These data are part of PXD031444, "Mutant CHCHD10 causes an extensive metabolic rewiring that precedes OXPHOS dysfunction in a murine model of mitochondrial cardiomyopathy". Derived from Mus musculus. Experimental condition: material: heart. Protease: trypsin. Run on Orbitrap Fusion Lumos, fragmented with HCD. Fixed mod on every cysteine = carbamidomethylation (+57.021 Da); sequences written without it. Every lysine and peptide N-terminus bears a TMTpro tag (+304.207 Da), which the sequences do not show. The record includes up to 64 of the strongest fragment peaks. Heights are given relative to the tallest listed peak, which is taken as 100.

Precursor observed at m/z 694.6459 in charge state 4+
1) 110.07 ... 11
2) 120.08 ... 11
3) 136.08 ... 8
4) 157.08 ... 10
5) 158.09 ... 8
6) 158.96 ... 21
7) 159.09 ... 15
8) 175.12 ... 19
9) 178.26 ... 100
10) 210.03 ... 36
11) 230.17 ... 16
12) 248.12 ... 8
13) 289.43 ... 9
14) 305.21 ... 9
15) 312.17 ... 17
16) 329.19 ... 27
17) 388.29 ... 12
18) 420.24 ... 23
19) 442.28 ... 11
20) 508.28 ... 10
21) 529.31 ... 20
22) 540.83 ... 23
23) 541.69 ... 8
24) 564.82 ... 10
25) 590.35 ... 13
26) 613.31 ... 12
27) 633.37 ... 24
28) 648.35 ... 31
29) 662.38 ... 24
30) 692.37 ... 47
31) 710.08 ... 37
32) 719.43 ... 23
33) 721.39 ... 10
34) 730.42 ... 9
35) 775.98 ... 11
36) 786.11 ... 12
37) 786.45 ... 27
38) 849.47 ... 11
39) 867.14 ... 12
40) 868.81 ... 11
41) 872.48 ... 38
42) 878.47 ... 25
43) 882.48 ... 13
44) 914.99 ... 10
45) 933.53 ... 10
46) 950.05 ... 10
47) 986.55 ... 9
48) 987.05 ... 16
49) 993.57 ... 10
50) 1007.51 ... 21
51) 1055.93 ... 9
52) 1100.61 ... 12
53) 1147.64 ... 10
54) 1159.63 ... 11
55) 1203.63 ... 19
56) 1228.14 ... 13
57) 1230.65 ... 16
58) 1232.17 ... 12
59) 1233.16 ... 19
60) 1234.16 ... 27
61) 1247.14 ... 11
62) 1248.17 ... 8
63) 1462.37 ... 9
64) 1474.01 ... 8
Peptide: DLDKPFLLPVESVYSIPGR plus a sodium ion in place of a proton (+21.982 Da), site not determined
Confidence: high
Other candidates: none
Peak identities: 120.08 Imm-F, 136.08 Imm-Y, 158.09 y1-NH3, 175.12 y1, 305.21 whole tag, 312.17 y3-NH3, 329.19 y3, 420.24 b1, 442.28 y4, 529.31 y5, 540.83 b4(2+), 613.31 y11(2+), 648.35 b3, 692.37 y6, 710.08 y16(3+), 719.43 b7(2+), 775.98 b8(2+), 786.11 y18(3+), 786.45 y18(3+)+i, 878.47 y8